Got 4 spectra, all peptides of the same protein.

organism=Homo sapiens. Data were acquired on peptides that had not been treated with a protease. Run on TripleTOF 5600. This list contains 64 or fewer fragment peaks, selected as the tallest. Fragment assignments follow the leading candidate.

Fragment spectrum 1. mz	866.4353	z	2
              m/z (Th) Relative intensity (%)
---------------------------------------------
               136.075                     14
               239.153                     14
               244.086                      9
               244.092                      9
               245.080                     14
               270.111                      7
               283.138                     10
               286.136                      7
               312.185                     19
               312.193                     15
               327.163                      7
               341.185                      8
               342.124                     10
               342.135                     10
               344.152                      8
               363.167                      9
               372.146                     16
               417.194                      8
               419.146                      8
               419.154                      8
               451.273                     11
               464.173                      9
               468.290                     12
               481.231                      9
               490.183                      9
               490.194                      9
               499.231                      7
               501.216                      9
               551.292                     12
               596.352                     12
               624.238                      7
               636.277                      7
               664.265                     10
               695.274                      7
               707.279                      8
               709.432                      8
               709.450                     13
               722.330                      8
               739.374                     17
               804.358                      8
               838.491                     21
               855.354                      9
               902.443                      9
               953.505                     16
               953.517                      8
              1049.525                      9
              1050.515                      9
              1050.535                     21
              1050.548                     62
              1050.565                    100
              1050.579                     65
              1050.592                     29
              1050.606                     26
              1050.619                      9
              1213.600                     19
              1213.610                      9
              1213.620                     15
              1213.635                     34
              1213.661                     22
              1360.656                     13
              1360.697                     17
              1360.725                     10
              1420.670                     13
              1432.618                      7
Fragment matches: 312.19 y3; 468.29 y4; 596.35 y5; 709.43 y6; 838.49 y7; 953.51 y8; 1050.57 y9; 1213.62 y10; 1360.70 y11; 244.09 b3; 372.15 b5; 1420.67 b13; 451.27 y4-NH3; 501.22 b6-H2O; 664.27 b7-H2O; 344.15 a5; 342.14 int(PDE); 739.37 int(PDEIQR); 136.08 immonium Y
Shortlist:
1) GADGAFYPDEIQRPPV (99%)

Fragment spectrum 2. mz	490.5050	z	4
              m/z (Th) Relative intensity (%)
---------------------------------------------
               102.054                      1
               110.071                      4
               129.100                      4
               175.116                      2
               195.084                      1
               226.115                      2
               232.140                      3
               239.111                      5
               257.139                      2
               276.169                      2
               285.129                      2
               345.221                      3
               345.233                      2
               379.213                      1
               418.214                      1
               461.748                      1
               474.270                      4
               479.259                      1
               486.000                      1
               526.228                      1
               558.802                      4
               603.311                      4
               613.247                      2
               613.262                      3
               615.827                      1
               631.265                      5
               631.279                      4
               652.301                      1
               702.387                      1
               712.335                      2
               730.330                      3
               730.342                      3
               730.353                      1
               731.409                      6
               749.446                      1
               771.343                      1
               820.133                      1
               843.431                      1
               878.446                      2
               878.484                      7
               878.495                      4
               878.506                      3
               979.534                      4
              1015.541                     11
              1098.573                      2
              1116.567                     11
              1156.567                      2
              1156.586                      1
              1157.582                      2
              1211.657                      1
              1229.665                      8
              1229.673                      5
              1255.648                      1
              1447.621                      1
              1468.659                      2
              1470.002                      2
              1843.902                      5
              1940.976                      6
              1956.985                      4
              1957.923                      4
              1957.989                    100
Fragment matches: 175.12 y1; 232.14 y2; 345.22 y3; 474.27 y4; 603.31 y5; 731.41 y6; 878.48 y7; 1015.54 y8; 1116.57 y9; 558.80 y9 2+; 1229.67 y10; 1843.90 y16; 461.75 y16 4+; 631.27 b6; 730.34 b7; 843.43 b8; 1098.57 y9-H2O; 1211.66 y10-H2O; 526.23 b5-H2O; 613.26 b6-H2O; 712.34 b7-H2O; 1468.66 b13-NH3; 486.00 prec-H2O 4+; 102.05 immonium E; 110.07 immonium H
Shortlist:
1) DGNKESVITHFKEEIGR (99%)

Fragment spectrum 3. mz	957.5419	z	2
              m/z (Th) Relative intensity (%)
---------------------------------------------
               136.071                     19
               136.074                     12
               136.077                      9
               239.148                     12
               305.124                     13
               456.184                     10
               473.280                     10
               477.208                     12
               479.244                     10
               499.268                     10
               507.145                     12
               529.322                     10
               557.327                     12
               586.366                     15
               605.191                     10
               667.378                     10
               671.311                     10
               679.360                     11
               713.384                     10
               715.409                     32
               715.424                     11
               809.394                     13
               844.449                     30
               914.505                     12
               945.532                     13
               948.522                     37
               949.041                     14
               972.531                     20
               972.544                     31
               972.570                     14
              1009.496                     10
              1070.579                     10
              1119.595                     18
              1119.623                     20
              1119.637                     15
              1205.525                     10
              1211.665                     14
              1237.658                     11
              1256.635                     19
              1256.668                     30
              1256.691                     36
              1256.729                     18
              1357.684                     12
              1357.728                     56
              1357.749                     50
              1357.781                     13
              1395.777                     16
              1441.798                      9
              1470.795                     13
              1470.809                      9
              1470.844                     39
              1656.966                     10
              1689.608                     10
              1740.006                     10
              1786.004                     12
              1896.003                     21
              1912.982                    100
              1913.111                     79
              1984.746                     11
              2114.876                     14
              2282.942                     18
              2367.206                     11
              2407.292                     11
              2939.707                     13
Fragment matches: 473.28 y4; 586.37 y5; 715.41 y6; 844.45 y7; 972.54 y8; 1119.62 y9; 1256.67 y10; 1357.73 y11; 679.36 y11 2+; 1470.81 y12; 557.33 b5; 1070.58 b9; 1441.80 b12; 948.52 prec-H2O 2+; 499.27 int(ITHF)
Shortlist:
1) KESVITHFKEEIGRLQ (99%)

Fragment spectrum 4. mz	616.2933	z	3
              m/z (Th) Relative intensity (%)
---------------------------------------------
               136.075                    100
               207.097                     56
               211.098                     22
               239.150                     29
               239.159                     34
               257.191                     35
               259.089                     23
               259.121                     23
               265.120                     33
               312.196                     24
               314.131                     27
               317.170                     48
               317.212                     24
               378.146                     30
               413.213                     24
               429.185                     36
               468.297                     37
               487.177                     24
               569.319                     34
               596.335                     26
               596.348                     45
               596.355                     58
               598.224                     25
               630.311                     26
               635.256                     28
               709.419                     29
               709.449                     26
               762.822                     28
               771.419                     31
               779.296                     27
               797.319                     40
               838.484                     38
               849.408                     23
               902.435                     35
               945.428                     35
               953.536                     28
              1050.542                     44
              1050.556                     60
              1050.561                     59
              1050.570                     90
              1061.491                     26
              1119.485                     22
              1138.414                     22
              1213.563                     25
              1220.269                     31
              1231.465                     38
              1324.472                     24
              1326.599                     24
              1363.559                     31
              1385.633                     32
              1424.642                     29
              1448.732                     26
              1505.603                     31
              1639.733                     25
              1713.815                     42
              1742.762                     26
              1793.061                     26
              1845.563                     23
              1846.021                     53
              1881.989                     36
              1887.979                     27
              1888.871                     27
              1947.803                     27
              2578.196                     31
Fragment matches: 312.20 y3; 468.30 y4; 596.35 y5; 709.45 y6; 838.48 y7; 953.54 y8; 1050.56 y9; 487.18 b6; 797.32 b8; 1138.41 b11; 1713.82 y16-H2O; 779.30 b8-H2O; 136.08 immonium Y
Shortlist:
1) DGADGAFYPDEIQRPPV (99%)

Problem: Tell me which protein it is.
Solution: Tax1-binding protein 1 (TAX1BP1, Q86VP1).

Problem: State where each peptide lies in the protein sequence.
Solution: DGNKESVITHFKEEIGR (308-324), KESVITHFKEEIGRLQ (311-326), DGADGAFYPDEIQRPPV (646-662), GADGAFYPDEIQRPPV (647-662).

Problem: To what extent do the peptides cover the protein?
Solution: Of 789 residues, they cover 36 (5%).